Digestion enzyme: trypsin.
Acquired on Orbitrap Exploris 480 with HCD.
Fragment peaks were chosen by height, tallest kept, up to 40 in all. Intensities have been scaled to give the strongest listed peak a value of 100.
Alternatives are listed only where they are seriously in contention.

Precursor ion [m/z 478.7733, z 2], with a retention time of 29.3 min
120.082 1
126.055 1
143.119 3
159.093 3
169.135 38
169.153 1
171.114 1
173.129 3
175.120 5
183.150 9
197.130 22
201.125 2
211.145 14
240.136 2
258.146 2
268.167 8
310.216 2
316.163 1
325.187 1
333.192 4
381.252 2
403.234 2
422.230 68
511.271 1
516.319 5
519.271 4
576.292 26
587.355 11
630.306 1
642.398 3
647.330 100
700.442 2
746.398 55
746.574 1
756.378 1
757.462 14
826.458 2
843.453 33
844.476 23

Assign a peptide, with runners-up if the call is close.
IPVAGWGTR - high

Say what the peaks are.
647.330 -> y6, 422.230 -> y8^2, 746.398 -> y7, 169.135 -> int(PV-28), 843.453 -> y8, 576.292 -> y5, 197.130 -> int(PV), 211.145 -> b2, 183.150 -> a2, 268.167 -> int(PVA), 175.120 -> y1, 333.192 -> y3, 519.271 -> y4, 159.093 -> imm W, 143.119 -> int(VA-28), 310.216 -> b3, 381.252 -> b4, 325.187 -> int(PVAG), 316.163 -> y3-17, 511.271 -> int(PVAGW), 630.306 -> y6-17, 171.114 -> int(VA)

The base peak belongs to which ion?
m/z 647.330 = y6; the last 6 residues (AGWGTR), charge 1+.

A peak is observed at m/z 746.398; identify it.
Ion y7 is the peak at m/z 746.398: the last 7 residues (VAGWGTR), charge 1+.

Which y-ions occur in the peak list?
y1, y3, y4, y5, y6, y7 and y8.

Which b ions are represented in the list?
b2, b3 and b4.